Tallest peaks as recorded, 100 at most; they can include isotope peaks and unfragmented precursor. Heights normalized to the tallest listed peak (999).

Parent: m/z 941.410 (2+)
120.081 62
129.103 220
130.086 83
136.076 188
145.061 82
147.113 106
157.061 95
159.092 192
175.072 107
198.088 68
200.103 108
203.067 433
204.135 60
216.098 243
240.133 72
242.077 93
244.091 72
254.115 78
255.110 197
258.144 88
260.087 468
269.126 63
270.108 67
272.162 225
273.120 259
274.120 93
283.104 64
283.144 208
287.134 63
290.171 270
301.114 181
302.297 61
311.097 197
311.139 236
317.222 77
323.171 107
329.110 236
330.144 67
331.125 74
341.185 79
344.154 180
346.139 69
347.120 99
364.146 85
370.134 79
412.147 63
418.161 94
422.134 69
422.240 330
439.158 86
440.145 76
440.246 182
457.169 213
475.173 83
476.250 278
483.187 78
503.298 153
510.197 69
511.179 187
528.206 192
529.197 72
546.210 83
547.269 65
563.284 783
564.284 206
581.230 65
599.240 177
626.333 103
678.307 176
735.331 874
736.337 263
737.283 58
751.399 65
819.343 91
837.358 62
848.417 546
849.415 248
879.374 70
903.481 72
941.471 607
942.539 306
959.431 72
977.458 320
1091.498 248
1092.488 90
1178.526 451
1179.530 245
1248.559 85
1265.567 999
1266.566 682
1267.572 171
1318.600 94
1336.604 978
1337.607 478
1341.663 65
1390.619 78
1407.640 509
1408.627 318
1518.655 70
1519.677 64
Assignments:
* 147.113 = y1 +K
* 290.171 = y2 +E[Methyl]
* 476.250 = y3 +W
* 563.284 = y4 +S
* 678.307 = y5 +D
* 735.331 = y6 +G
* 848.417 = y7 +L
* 977.458 = y8 +E
* 1091.498 = y9 +N
* 1178.526 = y10 +S
* 1265.567 = y11 +S
* 1336.604 = y12 +A
* 1407.640 = y13 +A
* 203.067 = b2 +SD
* 260.087 = b3 +G
* 347.120 = b4 +S
* 475.173 = b5 +Q
* 546.210 = b6 +A
* 129.103 = y1-18
* 130.086 = y1-17
* 272.162 = y2-18
* 1318.600 = y12-18
* 1390.619 = y13-17
* 1518.655 = y14-17
* 242.077 = b3-18
* 329.110 = b4-18
* 457.169 = b5-18
* 528.206 = b6-18
* 599.240 = b7-18
* 175.072 = a2
* 145.061 = internal GS
* 198.088 = internal SQ-18
* 200.103 = internal QA
* 216.098 = internal SQ
* 244.091 = internal NE
* 255.110 = internal GSQ-18
* 269.126 = internal SQA-18
* 273.120 = internal GSQ
* 274.120 = internal SW
* 287.134 = internal SQA
* 330.144 = internal WE[Methyl]
* 331.125 = internal SNE
* 344.154 = internal GSQA
* 159.092 = imm(W)
* 564.284 = y4 isotope
* 736.337 = y6 isotope
* 849.415 = y7 isotope
* 1179.530 = y10 isotope
* 1266.566 = y11 isotope
* 1267.572 = y11 2nd isotope
* 1337.607 = y12 isotope
Matches:
1. SDGSQAASSNELGDSWE[Methyl]K: 90%
Chemical formula: C76H116N22O34
Monoisotopic mass: 1880.8024 Da
Explained intensity: 70%
Cleavages seen: 16 of 17
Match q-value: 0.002
Taxon: Mus musculus
Neutral mass: 1880.805 Da

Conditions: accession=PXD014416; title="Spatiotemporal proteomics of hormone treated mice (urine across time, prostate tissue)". Source organism: Mus musculus. Conditions of this sample: material: prostate; treatment: untreated; time: 8 weeks. Peptides were produced with trypsin as the protease. Note that the data were acquired on Q Exactive with HCD fragmentation.